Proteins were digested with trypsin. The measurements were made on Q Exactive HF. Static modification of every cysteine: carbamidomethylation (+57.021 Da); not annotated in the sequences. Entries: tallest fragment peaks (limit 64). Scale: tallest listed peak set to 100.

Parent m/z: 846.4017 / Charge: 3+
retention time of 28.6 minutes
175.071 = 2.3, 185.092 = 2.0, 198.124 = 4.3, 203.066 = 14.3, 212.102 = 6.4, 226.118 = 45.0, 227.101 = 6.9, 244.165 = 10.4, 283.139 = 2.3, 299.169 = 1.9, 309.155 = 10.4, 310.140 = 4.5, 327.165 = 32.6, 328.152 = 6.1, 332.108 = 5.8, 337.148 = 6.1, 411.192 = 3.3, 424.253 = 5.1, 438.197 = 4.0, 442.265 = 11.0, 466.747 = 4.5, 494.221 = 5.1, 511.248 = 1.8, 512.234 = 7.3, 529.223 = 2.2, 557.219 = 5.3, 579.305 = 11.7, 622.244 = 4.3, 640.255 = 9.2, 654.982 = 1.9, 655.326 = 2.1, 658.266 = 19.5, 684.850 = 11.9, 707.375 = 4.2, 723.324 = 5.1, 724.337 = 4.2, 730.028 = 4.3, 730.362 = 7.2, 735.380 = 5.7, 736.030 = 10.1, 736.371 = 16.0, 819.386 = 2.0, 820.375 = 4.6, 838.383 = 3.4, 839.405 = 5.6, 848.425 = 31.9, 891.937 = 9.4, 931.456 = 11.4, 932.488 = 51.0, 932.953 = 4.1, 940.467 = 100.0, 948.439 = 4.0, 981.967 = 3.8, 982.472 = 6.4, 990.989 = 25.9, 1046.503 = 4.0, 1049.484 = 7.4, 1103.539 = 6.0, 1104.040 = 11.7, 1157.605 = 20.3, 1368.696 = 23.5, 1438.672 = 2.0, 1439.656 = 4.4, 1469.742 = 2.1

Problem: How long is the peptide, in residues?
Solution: Residue count: 23.

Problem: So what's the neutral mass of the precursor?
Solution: Taking the proton mass 1.00728 off the m/z and then multiplying by 3 gives 2536.183 Da.

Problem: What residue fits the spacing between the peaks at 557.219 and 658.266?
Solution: The residue mass of threonine (T) is 101.048, which matches the gap of 101.047.

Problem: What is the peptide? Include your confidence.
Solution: SDEPQTPSPETPNPQPQHQPTPK
Confidence: high

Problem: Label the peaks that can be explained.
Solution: a(2) = 175.07, int. PS = 185.09, int. PQ-CO = 198.12, b(2) = 203.07, int. PN = 212.10, int. PQ = 226.12, int. EP = 227.10, y(2) = 244.17, int. PNP = 309.16, int. PQT = 327.17, b(3) = 332.11, y(4)-H2O = 424.25, y(4) = 442.27, y(8)^2+ = 466.75, int. PQTPS = 511.25, int. PSPET = 512.23, a(5) = 529.22, b(5) = 557.22, y(10)^2+ = 579.31, b(6)-H2O = 640.26, b(6) = 658.27, y(12)^2+ = 684.85, y(6) = 707.38, y(13)^2+ = 735.38, y(20)^3+ = 736.03, y(20)^3+ M+1 = 736.37, y(15)^2+ = 848.43, y(16)^2+ = 891.94, y(17)-H2O^2+ = 931.46, y(8) = 932.49, y(17)^2+ = 940.47, y(18)-NH3^2+ = 982.47, y(18)^2+ = 990.99, y(19)-NH3^2+ = 1046.50, y(20)^2+ = 1103.54, y(20)^2+ M+1 = 1104.04, y(10) = 1157.61, y(12) = 1368.70, y(13) = 1469.74